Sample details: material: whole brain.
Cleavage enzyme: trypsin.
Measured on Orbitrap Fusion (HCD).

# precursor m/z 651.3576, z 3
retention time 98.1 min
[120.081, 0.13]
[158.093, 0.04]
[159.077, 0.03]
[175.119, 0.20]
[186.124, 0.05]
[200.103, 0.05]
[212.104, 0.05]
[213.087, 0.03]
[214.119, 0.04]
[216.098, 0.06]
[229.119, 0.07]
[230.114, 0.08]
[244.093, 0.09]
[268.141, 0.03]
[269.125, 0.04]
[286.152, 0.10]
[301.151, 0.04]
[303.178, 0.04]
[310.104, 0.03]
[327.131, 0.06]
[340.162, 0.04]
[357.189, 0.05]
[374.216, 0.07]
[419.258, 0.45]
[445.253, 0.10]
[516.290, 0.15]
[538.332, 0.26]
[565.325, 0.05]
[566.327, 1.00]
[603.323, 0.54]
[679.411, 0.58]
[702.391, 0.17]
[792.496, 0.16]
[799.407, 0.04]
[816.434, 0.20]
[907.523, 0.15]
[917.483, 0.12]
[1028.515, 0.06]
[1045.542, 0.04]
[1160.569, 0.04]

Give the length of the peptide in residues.
Residues: 15.

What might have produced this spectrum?
(+304.21)-NFILDQTNVSAAAQR
ID confidence: high

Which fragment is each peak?
  175.119 y1
  303.178 y2
  374.216 y3
  445.253 y4
  516.290 y5
  603.323 y6
  702.391 y7
  816.434 y8
  917.483 y9
  1045.542 y10
  1160.569 y11
  419.258 b1
  566.327 b2
  679.411 b3
  792.496 b4
  907.523 b5
  158.093 y1-NH3
  286.152 y2-NH3
  357.189 y3-NH3
  799.407 y8-NH3
  1028.515 y10-NH3
  538.332 a2
  159.077 internal SA
  186.124 internal NV-CO
  200.103 internal AQ
  212.104 internal QT-H2O
  214.119 internal NV
  216.098 internal TN
  229.119 internal LD
  230.114 internal QT
  244.093 internal DQ
  301.151 internal NVS
  120.081 imm F

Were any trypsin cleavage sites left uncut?
None.

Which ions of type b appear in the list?
b1, b2, b3, b4 and b5.

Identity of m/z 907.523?
Peak at m/z 907.523, assigned b5: the first 5 residues (NFILD), charge 1+.

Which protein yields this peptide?
Heterogeneous nuclear ribonucleoprotein U (Hnrnpu, Q6IMY8), residues 550 to 564.